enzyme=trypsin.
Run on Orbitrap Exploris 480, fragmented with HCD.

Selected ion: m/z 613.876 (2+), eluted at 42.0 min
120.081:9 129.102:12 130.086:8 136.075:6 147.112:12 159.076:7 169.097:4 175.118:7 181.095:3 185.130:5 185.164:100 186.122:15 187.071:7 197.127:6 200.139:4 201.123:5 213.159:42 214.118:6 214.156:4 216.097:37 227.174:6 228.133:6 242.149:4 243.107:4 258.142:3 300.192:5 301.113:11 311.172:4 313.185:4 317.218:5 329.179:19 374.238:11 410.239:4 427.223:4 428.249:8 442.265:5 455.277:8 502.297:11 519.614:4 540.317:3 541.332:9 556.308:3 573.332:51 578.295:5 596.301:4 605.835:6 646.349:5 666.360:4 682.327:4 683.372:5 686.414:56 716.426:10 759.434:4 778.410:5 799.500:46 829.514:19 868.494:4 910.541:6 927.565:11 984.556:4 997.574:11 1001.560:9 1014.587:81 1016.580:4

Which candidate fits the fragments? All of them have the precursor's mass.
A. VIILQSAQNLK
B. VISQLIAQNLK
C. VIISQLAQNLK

B, namely VISQLIAQNLK. The counts of b and y ions that match are 6 for A, 12 for B and 8 for C.

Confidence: 99%
Marked peaks:
147.112	y1
374.238	y3
502.297	y4
573.332	y5
686.414	y6
799.500	y7
927.565	y8
1014.587	y9
213.159	b2
300.192	b3
428.249	b4
541.332	b5
129.102	y1-H2O
130.086	y1-NH3
556.308	y5-NH3
410.239	b4-H2O
185.164	a2
200.139	int(NL-CO)
201.123	int(IS)
216.097	int(SQ)
227.174	int(LI)
228.133	int(NL)
242.149	int(QL)
243.107	int(QN)
311.172	int(ISQ-H2O)
313.185	int(IAQ)
329.179	int(ISQ)
442.265	int(ISQL)